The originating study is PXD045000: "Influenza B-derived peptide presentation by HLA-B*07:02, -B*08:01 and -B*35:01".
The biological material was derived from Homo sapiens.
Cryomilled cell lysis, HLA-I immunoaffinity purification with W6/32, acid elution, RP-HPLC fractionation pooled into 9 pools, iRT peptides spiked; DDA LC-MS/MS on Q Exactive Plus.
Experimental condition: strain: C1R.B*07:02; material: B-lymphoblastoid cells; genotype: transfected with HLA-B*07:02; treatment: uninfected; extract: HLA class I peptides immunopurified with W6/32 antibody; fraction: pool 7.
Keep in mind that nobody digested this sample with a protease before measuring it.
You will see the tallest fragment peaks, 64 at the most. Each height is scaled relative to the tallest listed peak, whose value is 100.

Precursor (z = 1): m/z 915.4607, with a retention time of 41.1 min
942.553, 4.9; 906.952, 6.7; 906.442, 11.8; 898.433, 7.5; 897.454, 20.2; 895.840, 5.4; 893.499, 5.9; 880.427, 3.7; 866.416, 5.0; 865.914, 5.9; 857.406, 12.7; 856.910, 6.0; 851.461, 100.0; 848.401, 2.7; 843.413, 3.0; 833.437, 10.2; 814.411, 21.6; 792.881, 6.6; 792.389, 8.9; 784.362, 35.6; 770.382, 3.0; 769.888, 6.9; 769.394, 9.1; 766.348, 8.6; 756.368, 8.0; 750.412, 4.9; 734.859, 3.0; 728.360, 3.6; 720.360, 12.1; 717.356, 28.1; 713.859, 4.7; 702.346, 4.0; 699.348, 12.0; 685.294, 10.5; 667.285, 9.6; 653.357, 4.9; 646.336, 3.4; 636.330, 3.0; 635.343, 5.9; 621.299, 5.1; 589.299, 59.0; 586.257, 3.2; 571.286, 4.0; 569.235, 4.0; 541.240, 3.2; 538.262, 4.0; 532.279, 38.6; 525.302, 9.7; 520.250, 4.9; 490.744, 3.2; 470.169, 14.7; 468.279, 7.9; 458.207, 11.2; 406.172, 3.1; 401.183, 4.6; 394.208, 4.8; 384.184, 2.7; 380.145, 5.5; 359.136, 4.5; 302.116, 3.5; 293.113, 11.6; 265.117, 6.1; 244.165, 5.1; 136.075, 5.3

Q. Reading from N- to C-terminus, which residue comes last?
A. L/I, leucine or isoleucine.

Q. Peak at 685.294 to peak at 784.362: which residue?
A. The gap is 99.068, which matches valine (V), residue mass 99.068.

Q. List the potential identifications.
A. TPQGPGM(ox)VL, probability 0.99

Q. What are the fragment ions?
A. internal PGM(ox) (302.116); internal GPGM(ox) (359.136); b4+ (384.184); internal PGM(ox)V (401.183); y5-CH4SO+ (468.279); b6-H2O+ (520.250); y6-CH4SO+ (525.302); y5+ (532.279); b6+ (538.262); y6+ (589.299); b7-CH4SO+ (621.299); y7-CH4SO+ (653.357); b7-H2O+ (667.285); b7+ (685.294); y7+ (717.356); b8-CH4SO+ (720.360); y8-CH4SO+ (750.412); a8+ (756.368); b8-H2O+ (766.348); b8+ (784.362); y8+ (814.411); precursor-CH4SO+ (851.461); precursor-H2O+ (897.454); precursor-NH3+ (898.433)